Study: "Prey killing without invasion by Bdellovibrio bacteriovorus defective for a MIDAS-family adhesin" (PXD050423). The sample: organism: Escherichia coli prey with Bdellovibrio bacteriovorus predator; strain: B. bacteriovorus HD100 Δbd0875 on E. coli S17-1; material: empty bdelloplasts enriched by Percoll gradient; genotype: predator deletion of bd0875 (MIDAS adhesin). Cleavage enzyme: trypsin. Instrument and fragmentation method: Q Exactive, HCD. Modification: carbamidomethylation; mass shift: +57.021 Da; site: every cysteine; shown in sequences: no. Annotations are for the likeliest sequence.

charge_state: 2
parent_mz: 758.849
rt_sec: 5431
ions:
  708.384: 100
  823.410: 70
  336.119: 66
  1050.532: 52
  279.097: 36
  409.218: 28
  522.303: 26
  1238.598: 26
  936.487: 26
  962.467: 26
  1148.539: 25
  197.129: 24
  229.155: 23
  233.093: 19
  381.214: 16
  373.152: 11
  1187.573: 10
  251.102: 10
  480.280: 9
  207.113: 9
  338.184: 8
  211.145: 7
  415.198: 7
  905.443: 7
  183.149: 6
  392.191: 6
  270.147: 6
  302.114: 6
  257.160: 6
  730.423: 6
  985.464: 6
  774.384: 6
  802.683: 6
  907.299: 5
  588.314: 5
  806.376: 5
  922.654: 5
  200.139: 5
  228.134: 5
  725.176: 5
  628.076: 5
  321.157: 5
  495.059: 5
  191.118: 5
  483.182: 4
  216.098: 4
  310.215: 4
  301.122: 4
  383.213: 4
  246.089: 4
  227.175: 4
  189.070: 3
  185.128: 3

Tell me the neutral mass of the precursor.
1515.683 Da, where the mass equals 2 times (m/z − 1.00728).

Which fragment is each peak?
| m/z | ion |
|---|---|
| 708.38 | y5 |
| 823.41 | y6 |
| 336.12 | b3 |
| 1050.53 | y8 |
| 279.10 | b2 |
| 409.22 | y3 |
| 522.30 | y4 |
| 1238.60 | y10 |
| 936.49 | y7 |
| 251.10 | a2 |
| 338.18 | y2 |
| 415.20 | internal-LDW |
| 392.19 | y3-NH3 |
| 302.11 | internal-DW |
| 806.38 | y6-NH3 |
| 200.14 | internal-NL-CO |
| 228.13 | internal-NL |
| 321.16 | y2-NH3 |
| 246.09 | internal-MN |
| 189.07 | internal-GM |
| 185.13 | internal-LA |

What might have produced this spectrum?
1. YDGMNLDWLAYR (99%)

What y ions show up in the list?
y2, y3, y4, y5, y6, y7, y8 and y10.

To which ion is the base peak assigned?
m/z 708.384: y5, the last 5 residues (WLAYR), charge 1+.